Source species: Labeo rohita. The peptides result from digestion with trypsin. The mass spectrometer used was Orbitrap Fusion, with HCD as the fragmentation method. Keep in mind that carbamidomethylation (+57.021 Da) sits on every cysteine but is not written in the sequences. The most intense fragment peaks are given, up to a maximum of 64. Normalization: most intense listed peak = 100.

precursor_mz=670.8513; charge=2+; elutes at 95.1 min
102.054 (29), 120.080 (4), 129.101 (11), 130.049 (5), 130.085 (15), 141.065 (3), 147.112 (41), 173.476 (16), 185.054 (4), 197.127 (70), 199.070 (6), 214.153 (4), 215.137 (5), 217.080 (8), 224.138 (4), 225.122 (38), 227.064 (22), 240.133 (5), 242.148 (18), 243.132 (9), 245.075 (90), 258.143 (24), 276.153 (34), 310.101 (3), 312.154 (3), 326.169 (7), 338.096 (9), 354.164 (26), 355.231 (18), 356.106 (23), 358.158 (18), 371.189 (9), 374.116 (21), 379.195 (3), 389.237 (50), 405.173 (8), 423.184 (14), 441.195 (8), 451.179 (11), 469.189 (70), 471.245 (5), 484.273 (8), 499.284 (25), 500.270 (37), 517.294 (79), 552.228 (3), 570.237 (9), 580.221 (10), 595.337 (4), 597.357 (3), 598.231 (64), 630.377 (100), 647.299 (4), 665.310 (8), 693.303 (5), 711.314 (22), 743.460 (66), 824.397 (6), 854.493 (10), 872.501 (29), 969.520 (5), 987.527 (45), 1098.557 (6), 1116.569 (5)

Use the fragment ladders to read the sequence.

The precursor's neutral mass is 1339.688 Da, given m/z 670.8513 and charge 2+.

For the y series, read from the C-terminus and start from water plus a proton (19.018):
y1 147.112: +128.094 = K
y2 276.153: +129.041 = E
y3 389.237: +113.084 = L/I
y4 517.294: +128.057 = Q
y5 630.377: +113.083 = L/I
y6 743.460: +113.083 = L/I
y7 872.501: +129.041 = E
y8 987.527: +115.026 = D
y9 1116.569: +129.042 = E
Step from the last y ion to MH+: 224.13 = an unread stretch

b ladder, read from the N-terminal end, beginning with a proton (1.007):
b? 225.122: +224.115 = an unread stretch
b? 354.164: +129.042 = E
b? 469.189: +115.025 = D
b? 598.231: +129.042 = E
b? 711.314: +113.083 = L/I
b? 824.397: +113.083 = L/I

Together the steps give [gap 224.115]EDELLQLEK, with each open stretch written as its mass. L stands for leucine or isoleucine, which have the same mass.

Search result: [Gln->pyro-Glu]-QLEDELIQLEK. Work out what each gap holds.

- [Gln->pyro-Glu]-QL: calculated 224.116, observed 224.115
Calculated mass 1339.687 Da; observed 1339.688 Da.

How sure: 99%
Interpreted peaks:
  630.377 y5+
  245.075 int ED
  517.294 y4+
  197.127 a2+
  469.189 b4+
  743.460 y6+
  598.231 b5+
  389.237 y3+
  987.527 y8+
  147.112 y1+
  225.122 b2+
  500.270 y4-NH3+
  276.153 y2+
  872.501 y7+
  102.054 Imm-E
  354.164 b3+
  499.284 y4-H2O+
  258.143 y2-H2O+
  356.106 int EDE-H2O
  227.064 int ED-H2O
  711.314 b6+
  374.116 int EDE
  242.148 int IQ
  358.158 int LED
  355.231 int LIQ
  130.085 y1-NH3+
  451.179 b4-H2O+
  129.101 y1-H2O+
  854.493 y7-H2O+
  580.221 b5-H2O+
  371.189 int QLE
  570.237 a5+
  243.132 int LE
  484.273 int ELIQ
  217.080 int ED-CO
  441.195 a4+
  326.169 a3+
  1098.557 y9-H2O+
  824.397 b7+
  693.303 b6-H2O+
  969.520 y8-H2O+
  1116.569 y9+
  215.137 int LE-CO
  471.245 int DELI
  214.153 int IQ-CO